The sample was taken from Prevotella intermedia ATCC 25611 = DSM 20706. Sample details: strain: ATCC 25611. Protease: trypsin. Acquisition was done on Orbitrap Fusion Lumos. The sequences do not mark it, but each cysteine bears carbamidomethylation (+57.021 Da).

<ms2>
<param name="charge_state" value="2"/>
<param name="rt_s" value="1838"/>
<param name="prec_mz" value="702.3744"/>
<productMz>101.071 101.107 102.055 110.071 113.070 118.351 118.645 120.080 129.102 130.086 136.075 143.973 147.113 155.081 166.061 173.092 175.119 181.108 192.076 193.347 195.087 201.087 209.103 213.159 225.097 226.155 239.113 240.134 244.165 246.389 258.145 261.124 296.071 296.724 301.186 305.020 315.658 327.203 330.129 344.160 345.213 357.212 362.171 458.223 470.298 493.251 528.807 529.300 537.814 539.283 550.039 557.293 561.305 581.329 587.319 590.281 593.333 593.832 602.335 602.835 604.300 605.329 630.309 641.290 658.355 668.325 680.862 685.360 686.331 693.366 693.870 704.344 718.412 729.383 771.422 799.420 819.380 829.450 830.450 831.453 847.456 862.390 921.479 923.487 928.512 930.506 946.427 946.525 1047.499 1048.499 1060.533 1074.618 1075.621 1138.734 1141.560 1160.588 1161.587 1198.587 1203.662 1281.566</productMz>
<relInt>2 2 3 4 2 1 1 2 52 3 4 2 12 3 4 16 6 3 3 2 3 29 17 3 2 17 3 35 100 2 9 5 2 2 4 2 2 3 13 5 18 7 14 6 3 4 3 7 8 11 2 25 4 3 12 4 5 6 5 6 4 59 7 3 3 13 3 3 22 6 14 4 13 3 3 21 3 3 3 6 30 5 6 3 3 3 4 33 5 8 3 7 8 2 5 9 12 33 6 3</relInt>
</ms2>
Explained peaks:
y1 +K 147.11
y2 +P 244.17
y3 +T 345.21
y5 +PY 605.33
y6 +I 718.41
y7 +E 847.46
y8 +V 946.53
y9 +K 1074.62
y9(2+) 537.81
y10 +Q[+0.9840] 1203.66
y10(2+) 602.34
b2 +AE 201.09
b3 +Q[+0.9840] 330.13
b4 +K 458.22
b5 +V 557.29
b6 +E 686.33
b7 +I 799.42
b10 +PYT 1160.59
y1-H2O 129.10
y1-NH3 130.09
y2-H2O 226.16
y3-H2O 327.20
y5-H2O 587.32
y7-H2O 829.45
y8-H2O 928.51
y9-H2O(2+) 528.81
y9-NH3(2+) 529.30
y10-H2O(2+) 593.33
b5-H2O 539.28
b6-H2O 668.33
a2 173.09
a7 771.42
prec-H2O(2+) 693.37
int. Q[+0.9840]K 258.15
int. PY 261.12
int. PYT-H2O 344.16
int. Q[+0.9840]KV 357.21
int. PYT 362.17
int. KVEI 470.30
immonium K 101.11
immonium E 102.06
immonium Y 136.08
y10-H2O(2+) 13C 593.83
y10(2+) 13C 602.84
y9 13C 1075.62
b10 13C 1161.59
Proposed peptide: AEQ[+0.9840]KVEIPYTPK
Estimated confidence: near certain, 99%
Modified residues: deamidation on Q3
Formula: C64H102N14O21
Share of listed intensity explained: 71%
Measured neutral mass: 1402.734 Da
Order not shown by the fragments: A1-E2, P8-Y9